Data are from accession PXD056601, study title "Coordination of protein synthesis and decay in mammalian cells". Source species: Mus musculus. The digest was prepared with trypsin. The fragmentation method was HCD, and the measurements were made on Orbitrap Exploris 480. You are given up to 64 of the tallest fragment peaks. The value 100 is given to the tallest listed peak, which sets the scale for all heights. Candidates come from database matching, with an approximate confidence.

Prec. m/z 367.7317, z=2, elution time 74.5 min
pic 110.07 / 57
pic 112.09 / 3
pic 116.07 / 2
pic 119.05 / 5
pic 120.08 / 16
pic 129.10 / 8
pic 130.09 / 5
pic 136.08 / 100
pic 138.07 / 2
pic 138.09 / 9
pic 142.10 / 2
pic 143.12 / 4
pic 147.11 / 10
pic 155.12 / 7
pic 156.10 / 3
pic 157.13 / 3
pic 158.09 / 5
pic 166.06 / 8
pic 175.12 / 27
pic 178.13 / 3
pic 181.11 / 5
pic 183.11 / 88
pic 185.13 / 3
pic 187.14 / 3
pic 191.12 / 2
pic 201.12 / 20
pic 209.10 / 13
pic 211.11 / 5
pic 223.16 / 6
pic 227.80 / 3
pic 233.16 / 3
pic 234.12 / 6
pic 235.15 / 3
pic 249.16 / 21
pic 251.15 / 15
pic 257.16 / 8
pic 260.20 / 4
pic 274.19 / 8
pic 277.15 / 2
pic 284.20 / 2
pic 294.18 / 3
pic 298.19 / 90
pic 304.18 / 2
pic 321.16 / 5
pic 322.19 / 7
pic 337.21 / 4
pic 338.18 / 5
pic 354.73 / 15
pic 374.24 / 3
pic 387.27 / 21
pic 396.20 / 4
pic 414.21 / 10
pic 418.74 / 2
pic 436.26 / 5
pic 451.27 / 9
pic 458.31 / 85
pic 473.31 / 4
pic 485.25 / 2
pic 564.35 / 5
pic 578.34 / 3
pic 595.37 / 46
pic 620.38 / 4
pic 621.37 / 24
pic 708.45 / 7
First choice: AGKLAFK, likely
Fragment assignments:
m/z 120.08: immonium F
m/z 147.11: y1
m/z 129.10: y1-H2O
m/z 257.16: b3
m/z 130.09: y1-NH3
m/z 294.18: y2
m/z 277.15: y2-NH3
Likely interfering peptide: EVYLHAIVR/3 at m/z 367.21, with y1 175.12, y2 274.19, y3 387.27, y4 458.31, y5 595.37, y6 708.45